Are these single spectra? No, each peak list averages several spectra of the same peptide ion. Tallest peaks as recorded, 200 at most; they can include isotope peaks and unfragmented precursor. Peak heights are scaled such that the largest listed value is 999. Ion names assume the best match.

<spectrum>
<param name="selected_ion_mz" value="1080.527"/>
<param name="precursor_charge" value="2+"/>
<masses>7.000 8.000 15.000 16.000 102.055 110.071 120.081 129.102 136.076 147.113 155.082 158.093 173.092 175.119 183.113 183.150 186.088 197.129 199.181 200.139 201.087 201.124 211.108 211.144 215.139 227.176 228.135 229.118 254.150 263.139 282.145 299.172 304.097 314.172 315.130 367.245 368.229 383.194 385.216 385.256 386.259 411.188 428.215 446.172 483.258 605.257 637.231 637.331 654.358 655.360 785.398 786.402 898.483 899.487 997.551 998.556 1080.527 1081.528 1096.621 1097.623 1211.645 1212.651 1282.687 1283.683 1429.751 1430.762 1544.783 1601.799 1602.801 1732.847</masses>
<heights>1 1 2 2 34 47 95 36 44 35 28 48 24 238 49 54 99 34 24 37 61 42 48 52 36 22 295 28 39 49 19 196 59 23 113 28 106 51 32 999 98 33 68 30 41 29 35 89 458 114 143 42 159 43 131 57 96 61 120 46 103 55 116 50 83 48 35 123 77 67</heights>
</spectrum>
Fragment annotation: {"175.12": "y1 +R", "385.26": "y3 +PL", "654.36": "y6 +PGD", "785.40": "y7 +M", "898.48": "y8 +L", "997.55": "y9 +V", "1096.62": "y10 +V", "1211.65": "y11 +D", "1282.69": "y12 +A", "1429.75": "y13 +F", "1544.78": "y14 +D", "1601.80": "y15 +G", "1732.85": "y16 +M", "228.14": "b2 +IN", "299.17": "b3 +A", "428.22": "b4 +E", "158.09": "y1-NH3", "367.25": "y3-H2O", "368.23": "y3-NH3", "483.26": "y4-NH3", "637.33": "y6-NH3", "211.11": "b2-NH3", "282.15": "b3-NH3", "411.19": "b4-NH3", "200.14": "a2", "1080.53": "precursor^2", "155.08": "internal PG", "173.09": "internal AE-CO", "183.15": "internal PL-CO", "186.09": "internal NA", "201.09": "internal AE", "211.14": "internal PL", "304.10": "internal MGD", "314.17": "internal DVV", "315.13": "internal NAE", "383.19": "internal GDPL", "446.17": "internal NAEM", "102.06": "imm(E)", "120.08": "imm(F)", "386.26": "y3 13C", "655.36": "y6 13C", "786.40": "y7 13C", "899.49": "y8 13C", "998.56": "y9 13C", "1097.62": "y10 13C", "1212.65": "y11 13C", "1283.68": "y12 13C", "1430.76": "y13 13C", "1602.80": "y15 13C"}
Interpretation: INAEMGDFADVVLMPGDPLR
Conf.: 99%
Elemental formula: C94H150N24O30S2
Theoretical neutral mass: 2159.0391 Da
Explained intensity: 89%

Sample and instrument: Origin (species): Escherichia coli. Ion dissociation was performed by HCD.